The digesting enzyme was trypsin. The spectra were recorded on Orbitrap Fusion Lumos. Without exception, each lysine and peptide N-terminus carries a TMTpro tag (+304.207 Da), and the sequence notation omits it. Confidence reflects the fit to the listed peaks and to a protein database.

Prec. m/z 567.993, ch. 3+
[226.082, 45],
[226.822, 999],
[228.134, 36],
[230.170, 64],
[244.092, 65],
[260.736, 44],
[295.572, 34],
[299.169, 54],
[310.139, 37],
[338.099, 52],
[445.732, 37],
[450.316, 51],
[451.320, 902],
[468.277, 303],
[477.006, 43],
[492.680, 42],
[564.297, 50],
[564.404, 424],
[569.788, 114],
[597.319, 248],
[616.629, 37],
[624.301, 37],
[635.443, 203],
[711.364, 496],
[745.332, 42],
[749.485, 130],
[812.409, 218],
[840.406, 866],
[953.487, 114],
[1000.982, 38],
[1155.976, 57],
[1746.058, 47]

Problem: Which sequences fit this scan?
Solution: YENELNALK (near certain)

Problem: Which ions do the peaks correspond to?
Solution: 451.320 is y(1); 564.404 is y(2); 635.443 is y(3); 749.485 is y(4); 468.277 is b(1); 597.319 is b(2); 711.364 is b(3); 840.406 is b(4); 953.487 is b(5); 812.409 is a(4); 226.082 is int(EN-H2O); 228.134 is int(LN); 244.092 is int(EN)

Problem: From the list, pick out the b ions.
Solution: b1, b2, b3, b4 and b5.